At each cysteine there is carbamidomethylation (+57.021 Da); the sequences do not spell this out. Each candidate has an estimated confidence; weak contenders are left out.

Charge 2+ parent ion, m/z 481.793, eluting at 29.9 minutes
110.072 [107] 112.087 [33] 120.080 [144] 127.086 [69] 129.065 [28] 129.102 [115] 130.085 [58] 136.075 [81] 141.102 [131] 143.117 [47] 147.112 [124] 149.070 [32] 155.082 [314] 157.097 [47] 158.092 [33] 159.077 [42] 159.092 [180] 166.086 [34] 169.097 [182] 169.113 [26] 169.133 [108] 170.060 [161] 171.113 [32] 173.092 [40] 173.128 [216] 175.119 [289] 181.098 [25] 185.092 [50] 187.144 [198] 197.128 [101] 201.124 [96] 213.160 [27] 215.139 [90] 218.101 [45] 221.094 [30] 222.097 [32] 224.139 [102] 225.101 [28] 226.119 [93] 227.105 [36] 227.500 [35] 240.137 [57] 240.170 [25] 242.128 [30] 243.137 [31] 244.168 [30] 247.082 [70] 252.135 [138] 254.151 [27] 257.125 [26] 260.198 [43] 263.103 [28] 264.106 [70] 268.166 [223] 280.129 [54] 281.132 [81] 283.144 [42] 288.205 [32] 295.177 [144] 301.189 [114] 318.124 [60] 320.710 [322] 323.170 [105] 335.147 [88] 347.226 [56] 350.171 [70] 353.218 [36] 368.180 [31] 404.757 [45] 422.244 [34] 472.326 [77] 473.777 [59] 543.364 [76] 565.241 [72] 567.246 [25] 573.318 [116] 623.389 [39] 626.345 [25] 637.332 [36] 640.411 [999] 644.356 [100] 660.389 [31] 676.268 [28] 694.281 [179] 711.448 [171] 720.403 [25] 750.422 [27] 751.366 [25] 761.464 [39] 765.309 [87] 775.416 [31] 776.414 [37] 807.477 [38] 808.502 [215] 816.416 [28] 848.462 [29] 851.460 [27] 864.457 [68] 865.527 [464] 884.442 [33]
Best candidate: PGPAPAALLR
Est. probability: 99%
Modified residues: none; Calculated monoisotopic mass: 961.5709 Da; Explained intensity: 43%; Bonds covered: 8 of 9; Taxon: Bos taurus; Measured neutral mass: 961.571 Da
Peak annotations: 112.087 [immonium R-NH3], 127.086 [a2], 155.082 [b2], 158.092 [y1-NH3], 175.119 [y1], 224.139 [a3], 226.119 [GPA internal], 240.137 [APA internal], 252.135 [b3], 288.205 [y2], 295.177 [a4], 320.710 [y6²⁺], 323.170 [b4], 353.218 [PAAL internal], 404.757 [y8²⁺], 472.326 [y4], 543.364 [y5], 623.389 [y6-NH3], 640.411 [y6], 711.448 [y7], 808.502 [y8], 865.527 [y9]

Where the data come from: The sample originates from Bos taurus. The sample: strain: Holstein; material: rumen epithelium. Proteins were digested with trypsin. Mass spectrometer: Q Exactive HF. Fragmentation method: HCD.